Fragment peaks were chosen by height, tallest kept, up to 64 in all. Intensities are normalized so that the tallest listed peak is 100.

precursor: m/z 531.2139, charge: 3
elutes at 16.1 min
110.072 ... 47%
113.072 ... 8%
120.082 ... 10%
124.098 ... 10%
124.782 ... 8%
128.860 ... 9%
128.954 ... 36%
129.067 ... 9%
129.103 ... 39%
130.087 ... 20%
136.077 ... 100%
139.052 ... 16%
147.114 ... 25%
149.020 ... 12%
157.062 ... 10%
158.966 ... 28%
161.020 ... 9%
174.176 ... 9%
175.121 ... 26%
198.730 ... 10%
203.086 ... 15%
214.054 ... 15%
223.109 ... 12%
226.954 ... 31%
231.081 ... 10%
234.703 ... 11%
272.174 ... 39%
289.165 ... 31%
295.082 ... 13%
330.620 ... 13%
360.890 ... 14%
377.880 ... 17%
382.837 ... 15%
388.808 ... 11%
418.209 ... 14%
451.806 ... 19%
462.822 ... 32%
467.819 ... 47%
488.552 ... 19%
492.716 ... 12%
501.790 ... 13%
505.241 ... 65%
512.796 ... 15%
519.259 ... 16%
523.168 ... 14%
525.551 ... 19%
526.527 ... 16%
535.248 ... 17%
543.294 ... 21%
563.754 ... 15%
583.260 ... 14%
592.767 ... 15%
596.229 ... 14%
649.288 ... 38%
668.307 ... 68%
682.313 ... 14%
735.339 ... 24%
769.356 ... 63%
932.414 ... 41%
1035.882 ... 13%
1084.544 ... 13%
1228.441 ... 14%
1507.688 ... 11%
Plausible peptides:
  M[Oxidation]M[Oxidation]NGGHYTYSENR	almost certain
Chemical formula: C64H94N20O24S2; Explained intensity: 44%; Bond coverage: 10 of 12; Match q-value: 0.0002; From protein: Parkinson disease protein 7 (PARK7, Q99497); Protein positions: 133-145; Stretches of unproven order: N3-G4
Assigned peaks:
  136.077 Imm-Y
  668.307 y5
  505.241 y4
  769.356 y6
  110.072 Imm-H
  932.414 y7
  649.288 y11++
  289.165 y2
  175.121 y1
  535.248 y8++
  563.754 y9++
  596.229 b6-CH4SO
  418.209 y3
  583.260 y10-H2O++
  523.168 b5
  330.620 b6++
  295.082 b2
  231.081 b2-CH4SO

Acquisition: The specimen is from Homo sapiens. Sample conditions: strain: HEK293T; material: cells. Digestion of the proteins employed trypsin. For these measurements the instrument was Orbitrap Fusion Lumos.